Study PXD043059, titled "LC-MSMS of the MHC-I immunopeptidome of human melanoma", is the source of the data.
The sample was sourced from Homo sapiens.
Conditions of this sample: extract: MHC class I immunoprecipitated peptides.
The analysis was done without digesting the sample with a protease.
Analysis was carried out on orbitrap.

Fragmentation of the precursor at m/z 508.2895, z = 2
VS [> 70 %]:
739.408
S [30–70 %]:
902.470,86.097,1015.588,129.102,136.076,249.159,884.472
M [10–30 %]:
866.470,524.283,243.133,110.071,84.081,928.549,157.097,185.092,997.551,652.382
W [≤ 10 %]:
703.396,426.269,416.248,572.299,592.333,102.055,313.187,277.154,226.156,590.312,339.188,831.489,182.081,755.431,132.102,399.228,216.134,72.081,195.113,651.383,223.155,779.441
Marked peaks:
  84.081 imm(K-NH3)
  86.097 imm(L/I)
  102.055 imm(E)
  132.102 y1
  157.097 a2
  185.092 b2
  243.133 y2-H2O
  313.187 b3
  416.248 y7++
  426.269 b4
  572.299 y5-H2O
  590.312 y5
  703.396 y6
  755.431 b7
  831.489 y7
  866.470 b8-H2O
  884.472 b8
  928.549 y8
Possible peptides: {"SPKLSNKEL": 0.90}
Molecular formula: C44H78N12O15 | Intensity explained: 37% | Protein: DNA topoisomerase 2-alpha (TOP2A, P11388) | Position in protein: 1361-1369 | Residues whose order the peaks leave open: S5-K7